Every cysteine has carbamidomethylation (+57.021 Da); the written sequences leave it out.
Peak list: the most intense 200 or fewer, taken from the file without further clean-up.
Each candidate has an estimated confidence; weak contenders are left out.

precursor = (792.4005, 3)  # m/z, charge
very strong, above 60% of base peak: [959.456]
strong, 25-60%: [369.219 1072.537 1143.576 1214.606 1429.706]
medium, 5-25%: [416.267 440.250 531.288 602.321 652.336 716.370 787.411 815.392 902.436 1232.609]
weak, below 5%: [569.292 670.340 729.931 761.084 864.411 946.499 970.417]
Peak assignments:
416.267	y4+
531.288	y5+ +D
602.321	y6+ +A
716.370	y7+ +N
787.411	y8+ +A
902.436	y9+ +D
959.456	y10+ +G
1072.537	y11+ +L
1143.576	y12+ +A
1214.606	y13+ +A
1429.706	y15+ +SQ
369.219	b3+ +(+27.99)-VQL
440.250	b4+ +A
569.292	b5+ +E
670.340	b6+ +T
946.499	b8+ +YL
1232.609	b11+ +SQA
652.336	b6-H2O+
815.392	b7-H2O+
Best hit: (+27.99)-VQLAETYLSQAALGDANADAIGR
Reliability: 80%

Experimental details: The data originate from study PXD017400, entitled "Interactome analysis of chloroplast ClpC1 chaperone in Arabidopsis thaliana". The sample analysed here came from Arabidopsis thaliana. The sample: material: rosette leaf, StrepTactin affinity eluate. The digestion used trypsin. Spectra were acquired on Q Exactive.